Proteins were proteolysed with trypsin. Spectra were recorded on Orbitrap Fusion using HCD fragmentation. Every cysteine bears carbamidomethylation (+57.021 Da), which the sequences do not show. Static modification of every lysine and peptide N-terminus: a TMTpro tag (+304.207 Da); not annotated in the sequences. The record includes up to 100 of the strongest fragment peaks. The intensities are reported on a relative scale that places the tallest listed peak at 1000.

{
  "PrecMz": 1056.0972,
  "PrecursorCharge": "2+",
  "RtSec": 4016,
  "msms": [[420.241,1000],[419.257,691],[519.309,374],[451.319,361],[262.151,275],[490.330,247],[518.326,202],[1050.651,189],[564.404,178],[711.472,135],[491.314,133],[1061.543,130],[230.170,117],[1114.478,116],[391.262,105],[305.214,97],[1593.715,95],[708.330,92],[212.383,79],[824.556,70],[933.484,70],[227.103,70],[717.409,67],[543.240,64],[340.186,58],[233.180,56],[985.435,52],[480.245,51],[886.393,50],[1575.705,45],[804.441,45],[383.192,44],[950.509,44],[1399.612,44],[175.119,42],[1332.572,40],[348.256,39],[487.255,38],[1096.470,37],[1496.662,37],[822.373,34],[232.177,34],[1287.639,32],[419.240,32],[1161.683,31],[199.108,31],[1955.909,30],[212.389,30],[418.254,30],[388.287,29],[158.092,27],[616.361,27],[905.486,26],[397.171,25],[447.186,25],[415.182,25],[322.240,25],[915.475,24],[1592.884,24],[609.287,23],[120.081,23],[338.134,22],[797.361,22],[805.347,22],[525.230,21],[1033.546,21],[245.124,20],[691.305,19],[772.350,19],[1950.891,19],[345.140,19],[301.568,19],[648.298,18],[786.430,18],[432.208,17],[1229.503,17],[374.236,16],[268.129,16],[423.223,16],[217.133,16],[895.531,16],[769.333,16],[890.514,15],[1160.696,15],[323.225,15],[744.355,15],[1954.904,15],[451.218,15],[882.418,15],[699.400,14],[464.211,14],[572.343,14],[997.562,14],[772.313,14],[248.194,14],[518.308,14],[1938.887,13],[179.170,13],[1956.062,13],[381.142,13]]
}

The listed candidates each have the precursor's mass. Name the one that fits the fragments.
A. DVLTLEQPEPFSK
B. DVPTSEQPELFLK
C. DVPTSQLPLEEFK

DVPTSEQPELFLK, labeled B. b and y ion matches: 4 for A, 14 for B and 7 for C.

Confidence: very high, 99%
Fragment annotation: 451.319 (y1), 564.404 (y2), 711.472 (y3), 824.556 (y4), 1050.651 (y6), 1592.884 (y11), 420.241 (b1), 519.309 (b2), 616.361 (b3), 717.409 (b4), 804.441 (b5), 933.484 (b6), 1061.543 (b7), 1287.639 (b9), 1160.696 (y7-H2O), 1161.683 (y7-NH3), 699.400 (b4-H2O), 786.430 (b5-H2O), 915.475 (b6-H2O), 491.314 (a2), 905.486 (a6), 1033.546 (a7), 199.108 (int(PT)), 227.103 (int(PE)), 340.186 (int(PEL)), 345.140 (int(SEQ)), 415.182 (int(PTSE)), 487.255 (int(PELF)), 543.240 (int(PTSEQ)), 120.081 (Imm-F), 305.214 (tag ion)
Likely interfering peptide: NVPPGLDEYNPFSDSR, charge 2, m/z 1056.02; its peaks: 175.119 (y1), 262.151 (y2), 464.211 (y4), 518.326 (b2), 708.330 (y6), 822.373 (y7), 985.435 (y8), 997.562 (b7), 1114.478 (y9), 1229.503 (y10), 1399.612 (y12), 1496.662 (y13), 1593.715 (y14)